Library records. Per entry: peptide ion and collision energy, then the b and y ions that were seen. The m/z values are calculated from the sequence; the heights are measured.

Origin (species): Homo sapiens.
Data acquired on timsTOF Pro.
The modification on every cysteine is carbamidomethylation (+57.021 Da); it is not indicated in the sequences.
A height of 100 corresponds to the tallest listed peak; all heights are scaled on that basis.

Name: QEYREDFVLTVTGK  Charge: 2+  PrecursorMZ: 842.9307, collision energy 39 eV
305.182 100 y3+
404.250 26 y4+
421.172 100 b3+
505.298 78 y5+
821.342 61 b6+
864.519 33 y8+
1067.479 26 b8+
1180.563 51 b9+
1281.611 42 b10+

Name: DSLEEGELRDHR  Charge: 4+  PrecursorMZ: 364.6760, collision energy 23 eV
312.178 34 y2+
413.220 66 y6++
427.205 100 y3+
441.731 79 y7++
506.252 79 y8++
570.773 51 y9++

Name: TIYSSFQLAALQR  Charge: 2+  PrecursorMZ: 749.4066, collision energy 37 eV
303.178 100 y2+
378.202 30 b3+
416.262 9 y3+
487.299 44 y4+
552.266 29 b5+
558.336 51 y5+
671.420 49 y6+
799.478 37 y7+
946.547 52 y8+
1033.579 48 y9+
1120.611 30 y10+
1283.674 26 y11+

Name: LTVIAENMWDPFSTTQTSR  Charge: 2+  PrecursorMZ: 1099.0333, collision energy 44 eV
314.207 66 b3+
363.199 12 y3+
427.292 56 b4+
491.257 87 y4+
592.305 80 y5+
627.371 84 b6+
693.353 90 y6+
741.414 72 b7+
780.385 48 y7+
872.455 40 b8+
927.453 28 y8+
1024.506 23 y9+
1058.534 34 b9+
1139.533 100 y10+
1173.561 50 b10+
1325.612 70 y11+
1456.653 76 y12+
1570.695 61 y13+
1699.738 68 y14+

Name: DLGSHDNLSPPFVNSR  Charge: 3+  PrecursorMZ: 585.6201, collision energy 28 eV
370.154 75 b7++
408.722 93 y7++
475.262 88 y4+
567.265 42 b11++
622.331 100 y5+
625.258 72 b6+
719.383 71 y6+
739.301 54 b7+
816.436 72 y7+
852.385 73 b8+
939.417 42 b9+

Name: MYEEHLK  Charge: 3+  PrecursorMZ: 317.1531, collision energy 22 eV
260.197 79 y2+
397.256 100 y3+
526.298 42 y4+
655.341 31 y5+
818.404 44 y6+

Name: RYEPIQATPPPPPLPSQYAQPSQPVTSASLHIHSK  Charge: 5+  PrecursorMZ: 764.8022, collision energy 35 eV
234.145 24 y2+
273.637 27 b4++
330.179 25 b5++
371.204 48 y3+
394.208 47 b6++
411.235 26 y7++
429.727 76 b7++
446.754 37 y8++
449.214 23 b3+
480.251 44 b8++
484.288 15 y4+
528.777 31 b9++
540.793 21 y10++
546.267 48 b4+
590.328 18 y11++
621.347 17 y5+
625.830 23 b11++
638.854 47 y12++
659.351 62 b5+
674.356 28 b12++
702.883 28 y13++
722.883 34 b13++
734.431 15 y6+
746.399 38 y14++
779.425 27 b14++
787.410 50 b6+
794.926 100 y15++
821.463 23 y7+
858.447 55 b7+
858.955 22 y16++
871.467 8 b16++
892.500 11 y8+
894.474 16 y17++
959.495 56 b8+
976.005 42 y18++
979.532 13 y9+
1056.547 2 b9+
1080.580 22 y10+
1083.551 15 y20++
1132.077 11 y21++
1153.600 25 b10+
1179.648 22 y11+
1276.701 10 y12+
1334.198 12 y25++
1588.844 16 y15+

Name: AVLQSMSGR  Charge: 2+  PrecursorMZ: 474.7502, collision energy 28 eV
284.197 29 b3+
319.172 30 y3+
412.255 32 b4+
450.213 21 y4+
537.245 67 y5+
630.328 18 b6+
665.304 100 y6+
778.388 43 y7+
877.456 22 y8+

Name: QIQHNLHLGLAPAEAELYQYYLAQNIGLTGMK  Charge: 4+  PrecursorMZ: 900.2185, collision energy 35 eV
278.153 37 y2+
335.175 100 y3+
436.222 37 y4+
549.307 66 y5+
606.328 45 y6+
613.344 74 b11++
719.412 36 y7+
761.910 71 b14++
797.428 63 b15++
861.950 58 b16++
918.492 63 b17++
961.514 50 y9+
1000.023 43 b18++
1032.551 86 y10+
1145.584 48 b20++
1145.635 39 y11+
1308.698 60 y12+